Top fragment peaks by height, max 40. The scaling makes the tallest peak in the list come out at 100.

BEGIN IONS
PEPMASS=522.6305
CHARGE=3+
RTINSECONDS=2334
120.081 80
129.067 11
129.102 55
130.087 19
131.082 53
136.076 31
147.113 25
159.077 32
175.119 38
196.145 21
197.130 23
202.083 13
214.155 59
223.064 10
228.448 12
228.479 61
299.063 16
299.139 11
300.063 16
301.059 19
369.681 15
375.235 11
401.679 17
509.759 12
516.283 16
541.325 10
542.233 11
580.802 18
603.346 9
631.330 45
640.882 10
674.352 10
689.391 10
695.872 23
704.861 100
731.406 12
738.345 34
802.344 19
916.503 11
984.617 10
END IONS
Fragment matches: {"y1-H2O": 129.10, "y1-NH3": 130.09, "a2": 131.08, "y1": 147.11, "b2": 159.08, "y8": 984.62}
Suggested sequence: GTQASHQVLRDILK [tentative, 60%]; alternatively anything else [tentative, 40%]
Observed mass: 1564.870 Da

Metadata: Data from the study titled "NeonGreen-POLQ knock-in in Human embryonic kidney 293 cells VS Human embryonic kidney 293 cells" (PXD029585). The analysed material came from Homo sapiens. Sample conditions: strain: HEK-293T; material: nuclear extract; extract: mNeonGreen-Trap immunoprecipitation. enzyme=trypsin. Mass spectrometer: Orbitrap Exploris 480. Fragmentation method: HCD.